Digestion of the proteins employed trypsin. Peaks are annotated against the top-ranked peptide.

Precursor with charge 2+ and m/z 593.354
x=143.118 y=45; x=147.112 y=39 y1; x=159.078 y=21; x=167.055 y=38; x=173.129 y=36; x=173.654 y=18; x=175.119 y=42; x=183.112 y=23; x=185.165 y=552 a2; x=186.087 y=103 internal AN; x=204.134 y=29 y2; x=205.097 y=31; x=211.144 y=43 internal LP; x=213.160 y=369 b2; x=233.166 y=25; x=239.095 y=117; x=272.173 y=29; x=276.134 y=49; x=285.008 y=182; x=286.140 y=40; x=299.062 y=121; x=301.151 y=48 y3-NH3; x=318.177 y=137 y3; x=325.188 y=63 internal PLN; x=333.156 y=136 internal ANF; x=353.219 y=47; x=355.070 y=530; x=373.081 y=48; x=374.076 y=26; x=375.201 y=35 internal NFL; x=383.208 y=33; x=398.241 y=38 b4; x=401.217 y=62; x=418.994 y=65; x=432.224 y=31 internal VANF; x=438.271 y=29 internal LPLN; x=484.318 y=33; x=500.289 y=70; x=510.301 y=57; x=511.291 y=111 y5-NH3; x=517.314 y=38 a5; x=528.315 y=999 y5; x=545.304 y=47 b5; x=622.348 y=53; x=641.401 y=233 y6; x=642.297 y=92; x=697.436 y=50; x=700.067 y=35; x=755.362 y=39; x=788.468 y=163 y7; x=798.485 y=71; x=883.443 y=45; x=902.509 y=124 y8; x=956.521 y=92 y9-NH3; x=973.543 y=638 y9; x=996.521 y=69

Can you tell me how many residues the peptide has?
Peptide length = 11 residues.

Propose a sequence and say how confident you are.
IVANFLPLNGK - secure

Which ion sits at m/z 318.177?
The peak at m/z 318.177 comes from y3, that is, the last 3 residues (NGK), charge 1+.

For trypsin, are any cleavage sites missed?
None.

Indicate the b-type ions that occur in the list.
b2, b4 and b5.

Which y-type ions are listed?
y1, y2, y3, y5, y6, y7, y8 and y9.